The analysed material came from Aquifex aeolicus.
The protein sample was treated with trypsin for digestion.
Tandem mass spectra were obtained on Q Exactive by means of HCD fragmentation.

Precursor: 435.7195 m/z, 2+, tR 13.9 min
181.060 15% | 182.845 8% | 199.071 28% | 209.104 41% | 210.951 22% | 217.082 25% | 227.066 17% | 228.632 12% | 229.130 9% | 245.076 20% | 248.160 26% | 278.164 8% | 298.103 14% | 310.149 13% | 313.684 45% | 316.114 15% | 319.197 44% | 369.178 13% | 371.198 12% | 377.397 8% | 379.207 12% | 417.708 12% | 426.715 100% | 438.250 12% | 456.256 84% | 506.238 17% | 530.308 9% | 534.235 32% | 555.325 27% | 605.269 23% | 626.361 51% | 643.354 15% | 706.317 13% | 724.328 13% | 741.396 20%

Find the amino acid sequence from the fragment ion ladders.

The 2+ precursor at m/z 435.7195 corresponds to a neutral mass of 869.424 Da.

y series from the C-terminal end, starting value H2O + H+ (19.018):
y2 248.160: +229.142 = a gap that could be K + T
y3 319.197: +71.037 = A
y4 456.256: +137.059 = H
y5 555.325: +99.069 = V
y6 626.361: +71.036 = A
y7 741.396: +115.035 = D
Interval from the last y ion to the full peptide (MH+): 129.04 = E

b series, read from the N-terminus, starting from a proton (1.007):
b2 245.076: +244.069 = a gap that could be D + E, or M(+15.99) + P
b3 316.114: +71.038 = A
b? 724.328: +408.214 = a gap that this step does not resolve
Last b ion to whole peptide (MH+, less water): 128.09 = K

b 724.328 plus y 248.160 differs from the neutral mass plus two protons by 101.05 = T

Record: peptide EDAVHATK, matched; mass 869.424 Da, calculated.

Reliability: 0.99
Peak labels: y2 (248.160) | y3 (319.197) | y4 (456.256) | y4 2+ (228.632) | y5 (555.325) | y5 2+ (278.164) | y6 (626.361) | y6 2+ (313.684) | y7 (741.396) | y7 2+ (371.198) | b2 (245.076) | b3 (316.114) | b7 (724.328) | y4-H2O (438.250) | b2-H2O (227.066) | b3-H2O (298.103) | b5-H2O (534.235) | b6-H2O (605.269) | b7-H2O (706.317) | a2 (217.082) | precursor-H2O 2+ (426.715) | int(HA) (209.104) | int(HAT) (310.149) | int(AVHA) (379.207)